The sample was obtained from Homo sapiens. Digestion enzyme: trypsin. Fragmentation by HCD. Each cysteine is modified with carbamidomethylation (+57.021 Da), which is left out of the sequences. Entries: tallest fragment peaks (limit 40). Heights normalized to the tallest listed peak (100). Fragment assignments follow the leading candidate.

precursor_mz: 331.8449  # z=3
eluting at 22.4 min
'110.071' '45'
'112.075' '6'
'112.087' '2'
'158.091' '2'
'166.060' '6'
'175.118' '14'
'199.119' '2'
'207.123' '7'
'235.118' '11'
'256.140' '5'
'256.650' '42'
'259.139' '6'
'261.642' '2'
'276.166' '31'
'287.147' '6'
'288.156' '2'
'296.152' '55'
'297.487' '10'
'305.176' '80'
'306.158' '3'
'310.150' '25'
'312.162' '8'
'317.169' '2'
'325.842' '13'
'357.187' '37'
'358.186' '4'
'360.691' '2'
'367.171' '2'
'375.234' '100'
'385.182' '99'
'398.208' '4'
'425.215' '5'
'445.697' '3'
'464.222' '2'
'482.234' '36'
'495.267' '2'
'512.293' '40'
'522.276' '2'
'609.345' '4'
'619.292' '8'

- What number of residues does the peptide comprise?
  It has 8 residues.

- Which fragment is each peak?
  175.12 (y1); 276.17 (y2); 375.23 (y3); 512.29 (y4); 256.65 (y4++); 609.35 (y5); 305.18 (y5++); 398.21 (y7++); 199.12 (b1); 256.14 (b2); 385.18 (b3); 482.23 (b4); 619.29 (b5); 310.15 (b5++); 158.09 (y1-NH3); 259.14 (y2-NH3); 495.27 (y4-NH3); 360.69 (y6-H2O++); 367.17 (b3-H2O); 464.22 (b4-H2O); 357.19 (a3); 325.84 (p-H2O+++); 207.12 (internal PH-CO); 235.12 (internal PH); 110.07 (immonium H); 112.09 (immonium R-NH3)

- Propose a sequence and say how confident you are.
  [Acetyl]-RGEPHVTR
Reliability: 0.99

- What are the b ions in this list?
  b1, b2, b3, b4 and b5.

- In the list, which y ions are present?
  y1, y2, y3, y4, y5 and y7.

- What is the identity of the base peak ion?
  The identity of the m/z 375.234 peak is y3: the last 3 residues (VTR), charge 1+.